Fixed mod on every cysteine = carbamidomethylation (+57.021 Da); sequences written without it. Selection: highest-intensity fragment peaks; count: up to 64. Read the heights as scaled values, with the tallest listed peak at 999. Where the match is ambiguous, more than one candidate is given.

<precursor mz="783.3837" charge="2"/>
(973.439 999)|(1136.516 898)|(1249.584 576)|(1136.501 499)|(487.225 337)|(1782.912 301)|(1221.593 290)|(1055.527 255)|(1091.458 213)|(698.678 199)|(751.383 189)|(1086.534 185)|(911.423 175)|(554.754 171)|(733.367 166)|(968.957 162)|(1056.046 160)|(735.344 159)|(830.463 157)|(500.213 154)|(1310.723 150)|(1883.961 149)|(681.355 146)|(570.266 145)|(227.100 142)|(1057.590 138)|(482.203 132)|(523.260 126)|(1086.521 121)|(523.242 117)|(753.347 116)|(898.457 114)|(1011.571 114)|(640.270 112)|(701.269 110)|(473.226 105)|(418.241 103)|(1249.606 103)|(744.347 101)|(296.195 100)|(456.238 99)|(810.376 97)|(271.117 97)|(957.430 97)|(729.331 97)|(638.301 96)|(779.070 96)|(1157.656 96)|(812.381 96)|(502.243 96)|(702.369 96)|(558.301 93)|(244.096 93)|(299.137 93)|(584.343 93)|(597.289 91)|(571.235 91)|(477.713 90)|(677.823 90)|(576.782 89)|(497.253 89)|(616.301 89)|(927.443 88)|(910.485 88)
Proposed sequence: AGDHTTGLGYYLLAN
Match probability: 0.99
Monoisotopic mass: 1564.7522 Da
Mass error: +0.4 ppm
Intensity explained: 32%
Protein match: MAM domain-containing protein 2 (MAMDC2, Q7Z304)
Precursor neutral mass: 1564.753 Da
Specificity: one end was not made by the enzyme
Stretches of unproven order: A1-D3, H4-T5, T6-G7, L13-N15
Ion assignments:
244.096 → b3
482.203 → b5
640.270 → b7
753.347 → b8
810.376 → b9
973.439 → b10
487.225 → b10^2+
1136.501 → b11
1249.584 → b12
735.344 → b8-H2O
616.301 → b12-H2O^2+
1221.593 → a12

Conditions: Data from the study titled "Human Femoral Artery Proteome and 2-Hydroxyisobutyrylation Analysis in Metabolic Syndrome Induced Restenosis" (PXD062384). Sampled organism(s): Homo sapiens. Proteins were proteolysed with trypsin. For these measurements the instrument was timsTOF Pro. Fragment peaks have been charge-reduced to 1+ wherever their charge could be determined.